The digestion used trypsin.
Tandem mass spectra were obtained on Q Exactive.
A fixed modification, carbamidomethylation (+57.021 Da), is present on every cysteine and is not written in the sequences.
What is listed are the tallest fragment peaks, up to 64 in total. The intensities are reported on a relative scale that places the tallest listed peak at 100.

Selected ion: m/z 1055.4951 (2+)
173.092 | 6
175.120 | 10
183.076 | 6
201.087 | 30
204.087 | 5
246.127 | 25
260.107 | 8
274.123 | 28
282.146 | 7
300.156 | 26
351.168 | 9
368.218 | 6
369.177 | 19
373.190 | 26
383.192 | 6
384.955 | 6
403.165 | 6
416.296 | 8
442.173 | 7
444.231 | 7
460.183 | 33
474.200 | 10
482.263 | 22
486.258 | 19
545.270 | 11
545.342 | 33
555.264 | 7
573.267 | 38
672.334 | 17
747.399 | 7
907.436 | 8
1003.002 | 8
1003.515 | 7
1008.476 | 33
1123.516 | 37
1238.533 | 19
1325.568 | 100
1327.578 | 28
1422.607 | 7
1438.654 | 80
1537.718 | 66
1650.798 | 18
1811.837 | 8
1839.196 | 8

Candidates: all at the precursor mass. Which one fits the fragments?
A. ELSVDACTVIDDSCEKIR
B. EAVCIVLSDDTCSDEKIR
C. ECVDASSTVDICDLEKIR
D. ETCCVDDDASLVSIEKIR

Final answer: B, EAVCIVLSDDTCSDEKIR. The counts of b and y ions that match are 4 for A, 17 for B, 3 for C and 3 for D.

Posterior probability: 0.99
Fragment assignments:
- 173.09: a2+
- 175.12: y1+
- 183.08: b2-H2O+
- 201.09: b2+
- 246.13: internal-CI-CO
- 260.11: internal-VC
- 274.12: internal-CI
- 282.15: b3-H2O+
- 300.16: b3+
- 373.19: internal-VCI
- 416.30: y3+
- 442.17: b4-H2O+
- 444.23: internal-AVCI
- 460.18: b4+
- 486.26: internal-DEKI
- 545.34: y4+
- 555.26: b5-H2O+
- 573.27: b5+
- 672.33: b6+
- 747.40: y6+
- 907.44: y7+
- 1008.48: y8+
- 1123.52: y9+
- 1238.53: y10+
- 1325.57: y11+
- 1438.65: y12+
- 1537.72: y13+
- 1650.80: y14+